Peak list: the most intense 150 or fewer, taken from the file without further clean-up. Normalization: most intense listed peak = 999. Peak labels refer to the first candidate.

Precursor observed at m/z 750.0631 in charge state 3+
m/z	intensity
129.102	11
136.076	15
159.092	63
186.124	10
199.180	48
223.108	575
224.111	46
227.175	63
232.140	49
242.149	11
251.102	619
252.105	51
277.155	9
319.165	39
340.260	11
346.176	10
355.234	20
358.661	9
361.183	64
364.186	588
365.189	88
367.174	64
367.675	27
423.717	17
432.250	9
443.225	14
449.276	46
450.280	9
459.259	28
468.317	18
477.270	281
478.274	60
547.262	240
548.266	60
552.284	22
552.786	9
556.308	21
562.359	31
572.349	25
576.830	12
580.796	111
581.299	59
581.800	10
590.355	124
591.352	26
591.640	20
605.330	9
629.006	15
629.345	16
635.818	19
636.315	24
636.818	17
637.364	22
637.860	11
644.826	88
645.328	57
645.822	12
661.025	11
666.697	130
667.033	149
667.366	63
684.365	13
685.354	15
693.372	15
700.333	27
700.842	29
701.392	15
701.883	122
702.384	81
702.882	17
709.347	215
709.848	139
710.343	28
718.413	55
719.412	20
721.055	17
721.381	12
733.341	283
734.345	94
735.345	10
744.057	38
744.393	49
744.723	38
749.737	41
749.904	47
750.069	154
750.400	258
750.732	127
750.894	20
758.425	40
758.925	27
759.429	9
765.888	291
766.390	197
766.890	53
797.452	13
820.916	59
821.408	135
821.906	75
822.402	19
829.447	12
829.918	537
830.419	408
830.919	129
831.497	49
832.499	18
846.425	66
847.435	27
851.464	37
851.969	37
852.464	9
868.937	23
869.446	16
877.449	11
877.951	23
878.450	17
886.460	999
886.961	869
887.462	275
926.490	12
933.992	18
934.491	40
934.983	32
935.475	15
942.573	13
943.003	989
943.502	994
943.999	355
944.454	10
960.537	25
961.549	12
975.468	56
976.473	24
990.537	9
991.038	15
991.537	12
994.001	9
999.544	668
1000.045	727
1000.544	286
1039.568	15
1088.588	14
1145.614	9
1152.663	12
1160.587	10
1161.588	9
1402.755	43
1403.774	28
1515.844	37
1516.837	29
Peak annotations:
232.140,y2 +GR
361.183,y3 +E
547.262,y4 +W
733.341,y5 +W
367.174,y5++
846.425,y6 +L
423.717,y6++
975.468,y7 +E
552.284,y8++ +K
1160.587,y9 +G
580.796,y9++
644.826,y10++ +Q
709.347,y11++ +E
765.888,y12++ +L
829.918,y13++ +Q
886.460,y14++ +L
943.003,y15++ +I
629.006,y15+++
999.544,y16++ +I
666.697,y16+++
721.055,y17+++ +Y
251.102,b2 +SY
364.186,b3 +I
477.270,b4 +I
590.355,b5 +L
718.413,b6 +Q
831.497,b7 +L
960.537,b8 +E
1145.614,b10 +QG
637.364,b11++ +K
1402.755,b12 +E
701.883,b12++
1515.844,b13 +L
758.425,b13++
851.464,b14++ +W
358.661,y5-NH3++
635.818,y10-H2O++
636.315,y10-NH3++
820.916,y13-H2O++
821.408,y13-NH3++
877.449,y14-H2O++
877.951,y14-NH3++
933.992,y15-H2O++
934.491,y15-NH3++
990.537,y16-H2O++
991.038,y16-NH3++
346.176,b3-H2O
459.259,b4-H2O
572.349,b5-H2O
701.392,b6-NH3
693.372,b12-NH3++
223.108,a2
449.276,a4
562.359,a5
744.057,p-H2O+++
186.124,GK internal
199.180,II-CO internal
227.175,II internal
242.149,LQ internal
277.155,YI internal
340.260,IIL internal
355.234,ILQ internal
443.225,EQGK internal
468.317,IILQ internal
136.076,Y immonium
159.092,W immonium
224.111,a2 isotope
252.105,b2 isotope
365.189,b3 isotope
367.675,y5++ isotope
450.280,a4 isotope
478.274,b4 isotope
548.266,y4 isotope
552.786,y8++ isotope
581.299,y9++ isotope
581.800,y9++ 2nd isotope
629.345,y15+++ isotope
636.818,y10-NH3++ isotope
645.328,y10++ isotope
667.033,y16+++ isotope
667.366,y16+++ 2nd isotope
702.384,b12++ isotope
702.882,b12++ 2nd isotope
709.848,y11++ isotope
719.412,b6 isotope
734.345,y5 isotope
735.345,y5 2nd isotope
744.393,p-H2O+++ isotope
744.723,p-H2O+++ 2nd isotope
758.925,b13++ isotope
759.429,b13++ 2nd isotope
766.390,y12++ isotope
766.890,y12++ 2nd isotope
821.906,y13-NH3++ isotope
822.402,y13-NH3++ 2nd isotope
830.419,y13++ isotope
830.919,y13++ 2nd isotope
832.499,b7 isotope
847.435,y6 isotope
851.969,b14++ isotope
852.464,b14++ 2nd isotope
878.450,y14-NH3++ isotope
886.961,y14++ isotope
887.462,y14++ 2nd isotope
943.502,y15++ isotope
943.999,y15++ 2nd isotope
961.549,b8 isotope
976.473,y7 isotope
991.537,y16-NH3++ isotope
1000.045,y16++ isotope
1000.544,y16++ 2nd isotope
1161.588,y9 isotope
1516.837,b13 isotope
Likeliest peptide: SYIILQLEQGKELWWEGR, firm, 99%
Modifications: none
Error: -0.6 ppm
Intensity explained: 92%
Bonds covered: 16 of 17
Stretches of unproven order: G17-R18

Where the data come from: Sample details: run type: standard. The spectra were recorded with HCD fragmentation. The sample consists of synthetic peptides.